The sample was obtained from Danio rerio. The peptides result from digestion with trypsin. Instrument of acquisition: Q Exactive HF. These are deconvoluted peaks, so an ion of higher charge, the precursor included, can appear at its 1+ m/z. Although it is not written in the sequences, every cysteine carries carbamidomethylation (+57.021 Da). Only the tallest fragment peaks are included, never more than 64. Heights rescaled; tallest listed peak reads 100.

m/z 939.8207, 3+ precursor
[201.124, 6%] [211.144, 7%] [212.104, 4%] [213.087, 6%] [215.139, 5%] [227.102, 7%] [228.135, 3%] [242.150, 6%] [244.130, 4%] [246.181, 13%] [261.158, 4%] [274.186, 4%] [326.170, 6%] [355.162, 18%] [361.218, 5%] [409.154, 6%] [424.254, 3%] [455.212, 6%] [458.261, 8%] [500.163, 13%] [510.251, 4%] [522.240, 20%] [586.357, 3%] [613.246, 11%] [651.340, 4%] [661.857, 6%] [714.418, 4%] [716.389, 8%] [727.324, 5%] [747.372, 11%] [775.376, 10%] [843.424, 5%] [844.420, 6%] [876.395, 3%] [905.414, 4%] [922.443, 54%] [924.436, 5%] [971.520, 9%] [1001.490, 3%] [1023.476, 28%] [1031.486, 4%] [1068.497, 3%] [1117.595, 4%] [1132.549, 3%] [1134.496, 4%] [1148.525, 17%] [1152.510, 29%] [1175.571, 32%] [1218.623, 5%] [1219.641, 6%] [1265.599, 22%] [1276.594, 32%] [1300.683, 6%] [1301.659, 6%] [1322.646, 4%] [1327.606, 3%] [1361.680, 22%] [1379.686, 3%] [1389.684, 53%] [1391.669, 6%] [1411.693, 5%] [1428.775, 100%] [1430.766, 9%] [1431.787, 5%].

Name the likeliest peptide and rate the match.
INDRFEFPEQLPLDEFLQKPDVK [almost certain, 99%]

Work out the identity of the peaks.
[(211.144, "internal LP"), (213.087, "internal PD"), (227.102, "internal PE"), (228.135, "b2"), (242.150, "internal QL"), (246.181, "y2"), (261.158, "internal FL"), (326.170, "internal PLD"), (355.162, "internal PEQ"), (455.212, "internal PLDE"), (458.261, "y4"), (510.251, "b8++"), (586.357, "y5"), (714.418, "y6"), (775.376, "b6"), (905.414, "b7-NH3"), (922.443, "b7"), (1001.490, "b8-H2O"), (1148.525, "b9"), (1218.623, "y10"), (1276.594, "b10"), (1361.680, "a11"), (1389.684, "b11"), (1428.775, "y12")]

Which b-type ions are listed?
b2, b6, b7, b8, b9, b10 and b11.

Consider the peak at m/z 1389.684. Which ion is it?
m/z 1389.684 = b11; the first 11 residues (INDRFEFPEQL), charge 1+.